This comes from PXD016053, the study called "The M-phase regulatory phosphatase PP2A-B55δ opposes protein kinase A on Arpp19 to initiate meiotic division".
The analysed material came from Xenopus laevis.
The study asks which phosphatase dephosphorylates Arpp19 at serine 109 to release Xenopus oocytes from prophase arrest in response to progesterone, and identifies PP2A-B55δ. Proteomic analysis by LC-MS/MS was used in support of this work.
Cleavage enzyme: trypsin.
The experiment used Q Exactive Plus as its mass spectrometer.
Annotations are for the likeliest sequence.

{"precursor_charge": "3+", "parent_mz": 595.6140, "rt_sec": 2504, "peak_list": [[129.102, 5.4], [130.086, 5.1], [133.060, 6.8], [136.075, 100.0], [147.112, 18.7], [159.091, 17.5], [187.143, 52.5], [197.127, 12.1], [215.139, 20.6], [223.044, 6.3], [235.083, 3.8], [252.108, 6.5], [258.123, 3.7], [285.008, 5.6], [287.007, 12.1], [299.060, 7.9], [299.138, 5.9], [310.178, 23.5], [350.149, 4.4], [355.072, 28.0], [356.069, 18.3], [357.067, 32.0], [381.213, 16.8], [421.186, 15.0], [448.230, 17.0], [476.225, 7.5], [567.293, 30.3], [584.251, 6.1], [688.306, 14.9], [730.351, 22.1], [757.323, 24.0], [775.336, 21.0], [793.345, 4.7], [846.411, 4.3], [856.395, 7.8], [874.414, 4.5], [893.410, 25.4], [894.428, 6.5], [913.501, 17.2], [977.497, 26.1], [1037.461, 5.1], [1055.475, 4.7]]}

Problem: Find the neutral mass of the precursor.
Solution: Result 1783.820 Da; calc: (m/z − 1.00728) × 3.

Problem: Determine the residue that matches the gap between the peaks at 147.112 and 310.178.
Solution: Difference 163.066, in line with tyrosine (Y) (residue mass 163.063).

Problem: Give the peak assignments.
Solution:
136.075	immonium Y
567.293	y4
893.410	y6
310.178	y2
730.351	y5
775.336	b7-H2O
215.139	a2
147.112	y1
159.091	immonium W
381.213	y3
421.186	internal-YWA
688.306	b6-H2O
476.225	b4-H2O
252.108	internal-NH
584.251	internal-YYWA
129.102	y1-H2O
130.086	y1-NH3
1037.461	b9-H2O
1055.475	b9
793.345	b7
874.414	b8-H2O
350.149	internal-YW
258.123	internal-WA

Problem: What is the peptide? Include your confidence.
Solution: EINHPDSVYYWAYK
Confidence in the match: 99%

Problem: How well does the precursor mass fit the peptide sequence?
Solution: The calculated m/z is 595.6141, so the error is -0.2 ppm.

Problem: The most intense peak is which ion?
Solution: m/z: 136.075 | Ion: immonium Y | Description: the immonium ion of tyrosine

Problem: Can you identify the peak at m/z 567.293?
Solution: The ion observed at m/z 567.293 is y4. It represents the last 4 residues (WAYK), charge 1+.

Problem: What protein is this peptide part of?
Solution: deoxyhypusine synthase (dhps.L, A0A8J0UWU9), residues 218 to 231 (other genes whose proteins hold it: 2).